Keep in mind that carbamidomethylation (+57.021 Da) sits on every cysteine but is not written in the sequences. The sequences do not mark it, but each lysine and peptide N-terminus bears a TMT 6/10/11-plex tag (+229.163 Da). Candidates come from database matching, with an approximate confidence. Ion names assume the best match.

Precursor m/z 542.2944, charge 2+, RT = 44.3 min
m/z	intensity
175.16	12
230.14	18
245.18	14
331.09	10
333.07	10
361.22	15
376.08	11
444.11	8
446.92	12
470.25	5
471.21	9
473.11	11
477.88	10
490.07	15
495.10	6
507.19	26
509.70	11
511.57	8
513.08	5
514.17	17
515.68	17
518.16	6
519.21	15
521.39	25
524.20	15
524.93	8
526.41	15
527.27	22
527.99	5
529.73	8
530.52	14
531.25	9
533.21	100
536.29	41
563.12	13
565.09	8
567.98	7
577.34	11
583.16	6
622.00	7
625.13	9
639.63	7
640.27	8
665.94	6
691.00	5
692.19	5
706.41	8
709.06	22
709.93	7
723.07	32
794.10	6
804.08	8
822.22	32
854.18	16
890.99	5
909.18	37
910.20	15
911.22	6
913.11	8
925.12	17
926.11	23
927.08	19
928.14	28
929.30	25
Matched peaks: a1 333.07 | y4-H2O 444.11 | y5 519.21 | parent-H2O++ 533.21 | b3 565.09 | b4 622.00 | y6 665.94 | b5-H2O 691.00 | b5 709.06 | b5 13C 709.93 | y7 723.07 | b6-H2O 804.08 | b6 822.22 | b7 909.18 | b7 13C 910.20
Interpretation: MGFGSISR
Certainty: 99%
Close rivals: none found
Monoisotopic mass: 1082.5746 Da
Mass error: -0.3 ppm
Share of listed intensity explained: 33%

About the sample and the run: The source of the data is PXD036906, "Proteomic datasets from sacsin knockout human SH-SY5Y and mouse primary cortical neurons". The sample analysed here came from Mus musculus. Digestion was done with trypsin. The spectra were recorded with CID fragmentation. Low-resolution MS/MS; allow 0.5 m/z on fragment masses.